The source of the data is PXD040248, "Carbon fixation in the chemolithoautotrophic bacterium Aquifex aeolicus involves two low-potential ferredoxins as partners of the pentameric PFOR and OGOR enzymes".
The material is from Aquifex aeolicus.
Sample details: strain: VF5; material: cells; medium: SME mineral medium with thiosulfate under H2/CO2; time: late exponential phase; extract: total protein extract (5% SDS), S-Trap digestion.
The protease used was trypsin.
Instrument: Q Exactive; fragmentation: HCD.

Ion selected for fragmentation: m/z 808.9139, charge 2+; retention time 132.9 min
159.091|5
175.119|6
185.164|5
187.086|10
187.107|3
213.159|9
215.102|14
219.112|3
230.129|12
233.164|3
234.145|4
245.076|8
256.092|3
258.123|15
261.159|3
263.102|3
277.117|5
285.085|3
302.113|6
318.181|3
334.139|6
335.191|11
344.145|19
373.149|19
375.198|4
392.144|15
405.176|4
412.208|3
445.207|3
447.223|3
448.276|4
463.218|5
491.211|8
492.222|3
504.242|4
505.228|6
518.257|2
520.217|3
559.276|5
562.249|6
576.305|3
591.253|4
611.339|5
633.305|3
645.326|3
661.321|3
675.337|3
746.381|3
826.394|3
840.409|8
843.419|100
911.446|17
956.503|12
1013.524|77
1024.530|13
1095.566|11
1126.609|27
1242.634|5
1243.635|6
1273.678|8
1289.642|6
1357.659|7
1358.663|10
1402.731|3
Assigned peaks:
175.119,y1 +R
375.198,y3 +AE
504.242,y4 +E
843.419,y7 +PLE
956.503,y8 +L
1013.524,y9 +G
1126.609,y10 +L
1273.678,y11 +F
1402.731,y12 +E
215.102,b2 +VD
344.145,b3 +E
491.211,b4 +F
661.321,b6 +LG
1242.634,b11
826.394,y7-NH3
1095.566,b10-H2O
187.107,a2
463.218,a4
233.164,FL-CO internal
245.076,DE internal
261.159,FL internal
277.117,EF internal
318.181,FLG internal
392.144,DEF internal
447.223,EFLG internal
505.228,DEFL internal
1243.635,b11 isotope
Matches:
1. VDEFLGLPLEEAER, firm, 99%
Chemical formula: C72H113N17O25 | Monoisotopic mass: 1615.8094 Da | Intensity explained: 61% | From protein: sulfiredoxin (aq_324, O66661)